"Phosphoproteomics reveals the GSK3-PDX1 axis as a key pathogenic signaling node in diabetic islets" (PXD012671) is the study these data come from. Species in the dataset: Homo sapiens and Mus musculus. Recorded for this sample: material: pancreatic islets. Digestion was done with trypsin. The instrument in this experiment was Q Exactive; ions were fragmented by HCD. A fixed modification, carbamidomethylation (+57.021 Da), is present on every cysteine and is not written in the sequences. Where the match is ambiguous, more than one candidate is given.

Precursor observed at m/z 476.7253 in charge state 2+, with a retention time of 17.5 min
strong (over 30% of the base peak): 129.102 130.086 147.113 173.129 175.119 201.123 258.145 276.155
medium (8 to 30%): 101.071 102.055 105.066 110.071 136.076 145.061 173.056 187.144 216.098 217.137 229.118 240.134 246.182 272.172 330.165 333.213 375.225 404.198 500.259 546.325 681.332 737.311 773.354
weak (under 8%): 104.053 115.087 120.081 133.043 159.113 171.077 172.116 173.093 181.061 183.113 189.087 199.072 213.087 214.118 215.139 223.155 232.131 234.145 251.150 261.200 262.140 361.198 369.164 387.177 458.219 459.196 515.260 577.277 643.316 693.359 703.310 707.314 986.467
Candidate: DGSM(ox)NVSVK - 0.99
Calculated monoisotopic mass: 951.4331 Da
Intensity explained: 24%
Cleavages seen: 6 of 8
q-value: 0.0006
Protein match: Intermembrane lipid transfer protein VPS13C (VPS13C, Q709C8)
Protein positions: 1986-1994
Protein's organism: Homo sapiens
Neutral mass: 951.436 Da
Order taken from the database: D1-G2, N5-V6
Explained peaks: 104.053 [Imm-M], 129.102 [y(1)-18], 130.086 [y(1)-17], 145.061 [a(2)], 147.113 [y(1)], 173.056 [b(2)], 246.182 [y(2)], 333.213 [y(3)], 546.325 [y(5)], 693.359 [y(6)]